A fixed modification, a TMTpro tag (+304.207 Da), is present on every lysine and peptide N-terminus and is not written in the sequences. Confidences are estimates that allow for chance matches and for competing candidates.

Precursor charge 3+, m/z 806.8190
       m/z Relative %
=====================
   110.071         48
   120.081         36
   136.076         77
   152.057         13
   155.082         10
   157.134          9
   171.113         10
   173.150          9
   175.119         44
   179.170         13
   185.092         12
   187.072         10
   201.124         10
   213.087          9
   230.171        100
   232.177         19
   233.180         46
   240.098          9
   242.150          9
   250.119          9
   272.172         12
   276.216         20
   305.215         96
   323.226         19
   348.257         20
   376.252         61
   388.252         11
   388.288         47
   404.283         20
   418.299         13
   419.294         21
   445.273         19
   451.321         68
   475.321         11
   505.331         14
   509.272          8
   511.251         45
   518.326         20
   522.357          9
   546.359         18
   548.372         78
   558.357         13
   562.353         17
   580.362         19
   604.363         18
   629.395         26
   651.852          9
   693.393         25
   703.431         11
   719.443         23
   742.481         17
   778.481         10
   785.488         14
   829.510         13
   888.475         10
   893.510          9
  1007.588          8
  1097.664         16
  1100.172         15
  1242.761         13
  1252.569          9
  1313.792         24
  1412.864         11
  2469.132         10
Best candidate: M(ox)GLAISLVATEKEK, 90%
PTMs: oxidation on M1
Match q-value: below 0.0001
Source protein: ATP-dependent RNA helicase DDX1 (DDX1, Q92499)
Location: 612-625
Measured neutral mass: 2417.435 Da
Order not fixed by the main ion series: M1-G2, L3-A4, I5-S6, T10-K12
Matched peaks: cleaved tag 305.22; y1 451.32; b4-64 629.40; b4 693.39; y6 1313.79; y2 580.36; b2-64 445.27; b5-64 742.48; y2-18 562.35; prec-64^3 785.49; b6-64 829.51; b3-64 558.36; y5 1242.76; y7 1412.86; b6 893.51; b2 509.27

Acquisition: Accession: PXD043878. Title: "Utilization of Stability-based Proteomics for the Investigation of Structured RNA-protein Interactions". The biological material was derived from Homo sapiens. LNCaP nuclear lysates treated with RNA ligands; SPROX, TPP or triple helix pulldown; iFASP digestion, TMT 16-plex labelling, offline C18 cleanup; LC-MS/MS on Orbitrap Exploris 480. Conditions of this sample: strain: LNCaP; material: nuclear lysate. The enzyme used for digestion was trypsin. MS2 spectra: HCD, acquired on Orbitrap Exploris 480.